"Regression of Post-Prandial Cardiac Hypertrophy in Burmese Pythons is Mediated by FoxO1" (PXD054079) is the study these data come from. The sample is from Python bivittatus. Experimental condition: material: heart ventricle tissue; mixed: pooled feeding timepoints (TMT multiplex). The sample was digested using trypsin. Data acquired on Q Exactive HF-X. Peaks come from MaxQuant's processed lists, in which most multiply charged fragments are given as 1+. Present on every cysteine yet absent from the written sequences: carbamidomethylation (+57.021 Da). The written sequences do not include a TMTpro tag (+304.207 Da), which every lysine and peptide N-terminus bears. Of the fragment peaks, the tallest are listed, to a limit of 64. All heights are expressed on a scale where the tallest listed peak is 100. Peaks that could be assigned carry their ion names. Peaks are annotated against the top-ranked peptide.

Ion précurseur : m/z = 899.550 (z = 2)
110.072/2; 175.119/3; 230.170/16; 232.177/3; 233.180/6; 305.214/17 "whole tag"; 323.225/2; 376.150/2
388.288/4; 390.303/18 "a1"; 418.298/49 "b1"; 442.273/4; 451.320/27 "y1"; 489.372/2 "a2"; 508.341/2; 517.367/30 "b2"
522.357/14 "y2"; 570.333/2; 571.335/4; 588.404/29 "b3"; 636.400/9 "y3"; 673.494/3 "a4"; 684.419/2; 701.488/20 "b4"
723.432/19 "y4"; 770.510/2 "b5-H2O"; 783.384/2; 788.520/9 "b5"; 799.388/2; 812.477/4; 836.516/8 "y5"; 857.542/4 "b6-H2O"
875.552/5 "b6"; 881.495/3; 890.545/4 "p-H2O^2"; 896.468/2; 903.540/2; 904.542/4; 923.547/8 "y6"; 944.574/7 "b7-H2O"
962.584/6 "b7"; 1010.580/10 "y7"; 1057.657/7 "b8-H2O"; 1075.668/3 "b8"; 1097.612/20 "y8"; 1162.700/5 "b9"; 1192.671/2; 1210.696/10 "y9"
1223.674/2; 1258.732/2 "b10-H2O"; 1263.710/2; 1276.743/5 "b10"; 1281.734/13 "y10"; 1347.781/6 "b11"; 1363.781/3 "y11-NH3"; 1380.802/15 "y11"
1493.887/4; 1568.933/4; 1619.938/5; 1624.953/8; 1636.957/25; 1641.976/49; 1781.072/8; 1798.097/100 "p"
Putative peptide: IVALSSSLSNAK
Estimated confidence: 0.99
Other candidates: none in contention
Calculated mass: 1797.0857 Da
Intensity explained: 73%
Backbone bonds with an ion: 11 of 11
Protein match: U5 small nuclear ribonucleoprotein 200 kDa helicase (SNRNP200, A0A9F5IMA1)
Residues: 1435-1446
Species: Python bivittatus
Observed mass: 1797.085 Da